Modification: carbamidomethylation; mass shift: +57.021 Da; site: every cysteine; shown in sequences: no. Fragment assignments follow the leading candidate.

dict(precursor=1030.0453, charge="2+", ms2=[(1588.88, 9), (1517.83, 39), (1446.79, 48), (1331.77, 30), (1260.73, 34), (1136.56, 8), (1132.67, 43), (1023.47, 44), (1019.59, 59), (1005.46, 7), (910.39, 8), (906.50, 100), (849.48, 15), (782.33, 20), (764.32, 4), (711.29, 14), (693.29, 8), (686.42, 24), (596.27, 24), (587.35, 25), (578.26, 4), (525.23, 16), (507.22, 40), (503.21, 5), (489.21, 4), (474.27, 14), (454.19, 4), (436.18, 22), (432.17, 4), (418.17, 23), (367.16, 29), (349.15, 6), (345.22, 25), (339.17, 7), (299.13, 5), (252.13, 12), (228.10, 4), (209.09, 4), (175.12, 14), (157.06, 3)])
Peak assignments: {"175.12": "y(1)", "345.22": "y(3)", "474.27": "y(4)", "587.35": "y(5)", "686.42": "y(6)", "849.48": "y(7)", "906.50": "y(8)", "1019.59": "y(9)", "1132.67": "y(10)", "1260.73": "y(11)", "1331.77": "y(12)", "1446.79": "y(13)", "1517.83": "y(14)", "1588.88": "y(15)", "209.09": "b(2)-17", "367.16": "b(4)-17", "454.19": "b(5)-17", "525.23": "b(6)-17", "596.27": "b(7)-17", "711.29": "b(8)-17", "782.33": "b(9)-17", "910.39": "b(10)-17", "1023.47": "b(11)-17", "1136.56": "b(12)-17"}
Top hit: QPASSAADAQLLGYVLEGIR
P(correct): 0.99
Precursor error: +0.7 ppm
Explained intensity: 81%
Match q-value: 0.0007
From protein: Linoleate diol synthase (SMACR_09193, A0A8S9A3N1)
Protein positions: 969-988
Protein's organism: Sordaria macrospora
Stretches of unproven order: Q1-S5, G18-I19

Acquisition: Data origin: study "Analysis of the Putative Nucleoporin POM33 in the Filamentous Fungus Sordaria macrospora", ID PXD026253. The origin of the sample is Sordaria macrospora. Conditions of this sample: material: mycelium; medium: biomalt maize medium (BMM), liquid; time: 3 days growth; extract: anti-TagRFP-T pulldown, in-gel tryptic digest. Proteolysis: trypsin. The measurements were made on Q Exactive HF. These are deconvoluted peaks, so an ion of higher charge, the precursor included, can appear at its 1+ m/z.